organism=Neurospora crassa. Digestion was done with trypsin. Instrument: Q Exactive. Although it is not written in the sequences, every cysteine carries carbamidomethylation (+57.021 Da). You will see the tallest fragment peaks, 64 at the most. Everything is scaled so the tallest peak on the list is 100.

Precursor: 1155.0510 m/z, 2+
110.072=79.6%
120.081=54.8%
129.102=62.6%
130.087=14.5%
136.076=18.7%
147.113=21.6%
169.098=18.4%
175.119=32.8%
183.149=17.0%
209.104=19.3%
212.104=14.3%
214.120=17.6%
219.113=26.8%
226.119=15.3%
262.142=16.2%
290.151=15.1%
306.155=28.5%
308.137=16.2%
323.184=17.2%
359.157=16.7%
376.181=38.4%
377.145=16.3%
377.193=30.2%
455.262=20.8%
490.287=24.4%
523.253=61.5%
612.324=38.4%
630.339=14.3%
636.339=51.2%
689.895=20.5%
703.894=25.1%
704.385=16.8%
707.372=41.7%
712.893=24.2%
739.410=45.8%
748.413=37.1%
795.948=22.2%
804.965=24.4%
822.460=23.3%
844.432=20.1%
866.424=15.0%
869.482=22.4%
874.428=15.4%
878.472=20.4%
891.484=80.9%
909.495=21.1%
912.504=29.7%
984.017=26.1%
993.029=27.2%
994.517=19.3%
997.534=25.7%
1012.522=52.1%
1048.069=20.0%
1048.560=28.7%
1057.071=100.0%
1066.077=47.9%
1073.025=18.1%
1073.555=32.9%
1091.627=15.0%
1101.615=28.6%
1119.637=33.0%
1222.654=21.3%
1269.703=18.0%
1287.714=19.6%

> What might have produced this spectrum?
FAAPS(ph)RPLS(ph)PLPAHALFNDK - high

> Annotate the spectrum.
Imm-H (110.072) | Imm-F (120.081) | y1-18 (129.102) | y1-17 (130.087) | y1 (147.113) | b2 (219.113) | y2 (262.142) | b3 (290.151) | internal-PAH (306.155) | y3-17 (359.157) | y3 (376.181) | internal-FND (377.145) | internal-PAHA (377.193) | y4 (523.253) | b6-98 (612.324) | y5 (636.339) | y6 (707.372) | b8-98 (822.460) | y7 (844.432) | y9-18 (994.517) | y9 (1012.522) | y11 (1222.654)

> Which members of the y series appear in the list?
y1, y2, y3, y4, y5, y6, y7, y9 and y11.

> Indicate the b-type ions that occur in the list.
b2 and b3.

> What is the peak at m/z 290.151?
m/z 290.151 is labelled b3, which refers to the first 3 residues (FAA), charge 1+.

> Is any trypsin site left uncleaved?
No missed sites.